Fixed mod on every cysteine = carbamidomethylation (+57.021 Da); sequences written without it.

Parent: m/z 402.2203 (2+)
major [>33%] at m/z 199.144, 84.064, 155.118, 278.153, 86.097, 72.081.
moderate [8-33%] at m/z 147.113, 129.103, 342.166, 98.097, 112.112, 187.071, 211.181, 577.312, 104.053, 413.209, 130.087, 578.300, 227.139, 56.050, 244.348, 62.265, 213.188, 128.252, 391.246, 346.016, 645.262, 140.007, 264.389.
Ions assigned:
147.113,y1
278.153,y2
413.209,b4
129.103,y1-H2O
130.087,y1-NH3
86.097,Imm-L/I
104.053,Imm-M
Leading candidate: LSDPIMK (95%)
Mods: none; Molecular formula: C35H62N8O11S; Calculated monoisotopic mass: 802.4259 Da; Precursor error: +0.2 ppm; Intensity explained: 26%; Bond coverage: 3 of 6; Protein match: Sugar ABC transporter, sugar-binding protein (rafE, A0A0H2URJ7); Protein positions: 224-230; Precursor neutral mass: 802.426 Da; Order not fixed by the main ion series: L1-P4

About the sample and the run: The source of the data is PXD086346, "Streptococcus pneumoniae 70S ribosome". Source species: Streptococcus pneumoniae TIGR4. Sample conditions: strain: TIGR4; material: purified 70S ribosome; extract: in-gel trypsin digest, three gel slices. The proteins underwent trypsin digestion. For these measurements the instrument was Q Exactive HF.